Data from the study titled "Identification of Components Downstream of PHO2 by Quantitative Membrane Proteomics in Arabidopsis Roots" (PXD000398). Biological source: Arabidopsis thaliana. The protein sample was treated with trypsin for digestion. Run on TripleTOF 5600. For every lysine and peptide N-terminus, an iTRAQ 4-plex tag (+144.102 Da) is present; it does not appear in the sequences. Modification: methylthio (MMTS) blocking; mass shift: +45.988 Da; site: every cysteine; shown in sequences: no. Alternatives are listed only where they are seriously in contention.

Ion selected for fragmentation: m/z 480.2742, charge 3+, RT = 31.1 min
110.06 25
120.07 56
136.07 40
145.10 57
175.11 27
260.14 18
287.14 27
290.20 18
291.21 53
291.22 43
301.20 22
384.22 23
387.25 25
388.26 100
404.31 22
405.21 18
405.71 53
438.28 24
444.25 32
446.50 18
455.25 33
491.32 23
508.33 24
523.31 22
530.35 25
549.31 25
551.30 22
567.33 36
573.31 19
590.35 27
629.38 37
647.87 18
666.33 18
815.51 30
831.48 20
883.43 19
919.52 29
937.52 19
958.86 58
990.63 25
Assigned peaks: {"260.14": "b1", "287.14": "y2-NH3", "405.71": "b4²⁺", "455.25": "b5²⁺", "590.35": "y8²⁺"}
Best candidate: DKYDVIIER
Confidence in the match: 0.90
Close rivals: n/a
Elemental formula: C59[13C]6H107N15[15N]2O19 | Bond coverage: 3 of 8